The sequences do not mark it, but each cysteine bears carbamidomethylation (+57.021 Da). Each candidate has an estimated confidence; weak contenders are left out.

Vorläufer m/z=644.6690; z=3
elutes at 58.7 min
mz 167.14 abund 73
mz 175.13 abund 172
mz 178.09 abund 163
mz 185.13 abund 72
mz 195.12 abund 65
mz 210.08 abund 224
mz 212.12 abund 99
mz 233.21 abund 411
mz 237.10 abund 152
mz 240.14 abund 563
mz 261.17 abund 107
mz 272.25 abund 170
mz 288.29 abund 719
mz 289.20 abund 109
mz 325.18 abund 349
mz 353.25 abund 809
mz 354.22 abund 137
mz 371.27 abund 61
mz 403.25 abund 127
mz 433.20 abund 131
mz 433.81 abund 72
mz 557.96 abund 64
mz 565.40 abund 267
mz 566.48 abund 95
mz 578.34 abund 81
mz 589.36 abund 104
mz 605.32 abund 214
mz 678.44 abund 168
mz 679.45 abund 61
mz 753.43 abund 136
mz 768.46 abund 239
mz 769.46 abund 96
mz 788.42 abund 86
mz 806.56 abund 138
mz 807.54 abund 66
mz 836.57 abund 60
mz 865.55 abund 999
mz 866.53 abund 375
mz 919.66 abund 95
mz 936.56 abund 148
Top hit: PYPPSVNEEIQIGHVPR
Probability correct: 99%
Modifications: none; Chemical formula: C87H134N24O26; Calculated monoisotopic mass: 1930.9901 Da; Mass error: -2.6 ppm; Explained intensity: 35%; Backbone bonds with an ion: 9 of 16; Order not fixed by the main ion series: P1-Y2, P3-N7, G13-H14
Marked peaks:
| m/z | ion |
|---|---|
| 353.25 | y3-18 |
| 233.21 | a2 |
| 565.40 | y5 |
| 175.13 | y1 |
| 272.25 | y2 |
| 678.44 | y6 |
| 806.56 | y7 |
| 261.17 | b2 |
| 589.36 | y10(2+) |
| 566.48 | y5 13C |
| 919.66 | y8 |
| 433.81 | b8-18(2+) |
| 807.54 | y7 13C |
| 557.96 | y15(3+) |
| 371.27 | y3 |
| 679.45 | y6 13C |
| 836.57 | y15(2+) |

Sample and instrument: Proteins were cut into peptides with trypsin. Fragmentation type: HCD. Fragment m/z values are accurate only to about 0.5.